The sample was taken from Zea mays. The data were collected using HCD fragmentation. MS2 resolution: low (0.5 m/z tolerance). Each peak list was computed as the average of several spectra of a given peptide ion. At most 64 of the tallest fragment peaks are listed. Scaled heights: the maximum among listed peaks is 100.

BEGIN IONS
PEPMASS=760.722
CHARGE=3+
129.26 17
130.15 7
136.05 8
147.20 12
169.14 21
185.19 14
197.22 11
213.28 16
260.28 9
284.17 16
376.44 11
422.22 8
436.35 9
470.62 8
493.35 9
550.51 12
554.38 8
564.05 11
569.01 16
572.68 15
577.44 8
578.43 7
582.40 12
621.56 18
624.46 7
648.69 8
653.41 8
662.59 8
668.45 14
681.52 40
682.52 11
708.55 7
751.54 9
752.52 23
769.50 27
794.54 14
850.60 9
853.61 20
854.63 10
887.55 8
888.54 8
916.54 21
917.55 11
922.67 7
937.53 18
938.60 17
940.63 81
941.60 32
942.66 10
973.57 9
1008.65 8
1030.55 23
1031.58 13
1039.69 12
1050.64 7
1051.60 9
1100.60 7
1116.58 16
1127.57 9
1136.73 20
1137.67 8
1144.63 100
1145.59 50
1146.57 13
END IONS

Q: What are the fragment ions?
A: a1 at 129.26, immonium Y at 136.05, y1 at 147.20, y2 at 260.28, b4 at 554.38, y12^2 at 569.01, b11^2 at 621.56, y6 at 624.46, b5 at 668.45, y7 at 681.52, y7 iso1 at 682.52, b6-H2O at 751.54, y8 at 752.52, b6 at 769.50, y9 at 853.61, y9 iso1 at 854.63, a7 at 888.54, b7 at 916.54, b7 iso1 at 917.55, y10-H2O at 922.67, y19^2 at 937.53, y10 at 940.63, y10 iso1 at 941.60, b8 at 973.57, b9 at 1030.55, b9 iso1 at 1031.58, y11 at 1039.69, a10 at 1116.58, b10-NH3 at 1127.57, y12 at 1136.73, y12 iso1 at 1137.67, b10 at 1144.63, b10 iso1 at 1145.59

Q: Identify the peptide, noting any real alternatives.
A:
1. RSYFNTFGGNPVSTAGGHAVLK - high, 99%